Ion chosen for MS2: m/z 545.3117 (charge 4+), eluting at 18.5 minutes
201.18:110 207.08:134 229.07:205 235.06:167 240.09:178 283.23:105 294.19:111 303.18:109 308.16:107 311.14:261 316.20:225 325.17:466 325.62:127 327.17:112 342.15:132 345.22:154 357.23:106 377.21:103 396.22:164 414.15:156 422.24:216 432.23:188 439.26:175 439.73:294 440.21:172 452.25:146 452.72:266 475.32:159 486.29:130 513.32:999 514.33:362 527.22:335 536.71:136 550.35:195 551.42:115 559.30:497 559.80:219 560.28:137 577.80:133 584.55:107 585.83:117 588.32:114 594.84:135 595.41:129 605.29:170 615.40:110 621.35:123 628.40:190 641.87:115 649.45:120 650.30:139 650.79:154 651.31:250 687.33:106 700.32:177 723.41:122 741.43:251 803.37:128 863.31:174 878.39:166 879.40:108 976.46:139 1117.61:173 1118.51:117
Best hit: RHQKVVEIAPAAHLDPQLR 99%
Modified residues: none
Elemental formula: C96H160N32O26
Monoisotopic mass: 2177.2182 Da
Error: -0.2 ppm
Share of listed intensity explained: 39%
Bonds covered: 12 of 18
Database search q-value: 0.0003
Source protein: Pyruvate carboxylase, mitochondrial (PC, P11498)
Residues the ladder does not order: R1-H2, V6-E7, P10-A11, P16-R19
Labelled peaks: 294.19 = b2, 325.17 = b5 2+, 422.24 = b3, 439.26 = b7 2+, 475.32 = y8 2+, 513.32 = y4, 514.33 = y4 iso1, 550.35 = b4, 559.30 = y10 2+, 594.84 = y11 2+, 615.40 = b11 2+, 628.40 = y5, 649.45 = b5, 650.79 = b12 2+, 723.41 = y6-H2O, 741.43 = y6, 1117.61 = y10, 1118.51 = y10 iso1

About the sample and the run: The sample was obtained from Homo sapiens. Streptavidin-agarose affinity purification of biotinylated proteins from one 15 cm dish; on-bead tryptic digestion; LC-MS/MS on LTQ Orbitrap with 45 or 60 min gradients; MaxQuant analysis. Experimental condition: strain: HEK293A; material: cells; genotype: co-transfected NTD-RRP1B and CTD-PP1g split TurboID; treatment: biotin labeling; time: 4 h biotin labeling; extract: streptavidin affinity purification, on-bead digestion. enzyme=trypsin. MS instrument: LTQ Orbitrap | fragmentation: HCD. Fragment tolerance: 0.5 m/z.